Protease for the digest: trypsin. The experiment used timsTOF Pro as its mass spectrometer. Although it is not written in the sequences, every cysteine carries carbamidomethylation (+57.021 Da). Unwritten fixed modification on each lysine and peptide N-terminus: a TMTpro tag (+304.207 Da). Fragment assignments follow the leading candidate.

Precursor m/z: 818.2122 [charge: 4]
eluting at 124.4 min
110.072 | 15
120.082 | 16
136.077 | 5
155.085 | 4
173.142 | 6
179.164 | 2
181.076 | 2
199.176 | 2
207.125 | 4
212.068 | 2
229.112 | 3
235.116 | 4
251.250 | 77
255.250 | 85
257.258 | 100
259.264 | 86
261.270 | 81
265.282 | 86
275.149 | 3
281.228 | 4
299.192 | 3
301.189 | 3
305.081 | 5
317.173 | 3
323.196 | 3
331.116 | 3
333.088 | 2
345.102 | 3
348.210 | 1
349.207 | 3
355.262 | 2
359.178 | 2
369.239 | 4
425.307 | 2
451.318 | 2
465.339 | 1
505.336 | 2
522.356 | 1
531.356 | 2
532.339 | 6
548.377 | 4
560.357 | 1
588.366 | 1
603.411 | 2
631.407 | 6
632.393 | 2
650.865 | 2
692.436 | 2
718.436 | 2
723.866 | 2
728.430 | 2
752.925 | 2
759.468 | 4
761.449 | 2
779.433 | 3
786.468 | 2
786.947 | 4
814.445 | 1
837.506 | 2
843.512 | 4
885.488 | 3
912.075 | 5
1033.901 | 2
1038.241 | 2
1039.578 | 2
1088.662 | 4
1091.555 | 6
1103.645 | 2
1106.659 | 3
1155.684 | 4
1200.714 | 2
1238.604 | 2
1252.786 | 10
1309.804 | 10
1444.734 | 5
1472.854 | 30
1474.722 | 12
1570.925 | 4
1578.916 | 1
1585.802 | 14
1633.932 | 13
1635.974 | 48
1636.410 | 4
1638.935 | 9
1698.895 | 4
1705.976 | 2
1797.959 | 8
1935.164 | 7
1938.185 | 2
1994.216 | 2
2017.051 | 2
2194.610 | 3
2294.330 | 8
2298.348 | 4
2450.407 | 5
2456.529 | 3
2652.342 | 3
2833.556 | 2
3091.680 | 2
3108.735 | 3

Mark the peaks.
451.318 [y1 +K] | 1252.786 [y7] | 1309.804 [y8 +G] | 1472.854 [y9 +Y] | 786.468 [y10^2 +V] | 1935.164 [y13 +HLL] | 2294.330 [y16 +DFP] | 532.339 [b2 +NL] | 631.407 [b3 +V] | 759.468 [b4 +Q] | 1091.555 [b7 +CGD] | 1238.604 [b8 +F] | 1585.802 [b11 +PHL] | 1698.895 [b12 +L] | 1797.959 [b13 +V] | 728.430 [y9-NH3^2] | 2833.556 [y21-H2O] | 603.411 [a3] | 110.072 [H immonium] | 120.082 [F immonium] | 136.077 [Y immonium]

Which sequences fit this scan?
{"NLVQCGDFPHLLVYGPSGAGKK": "99%"}

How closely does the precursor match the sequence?
The m/z should be 818.2126 in theory, so the error is -0.5 ppm.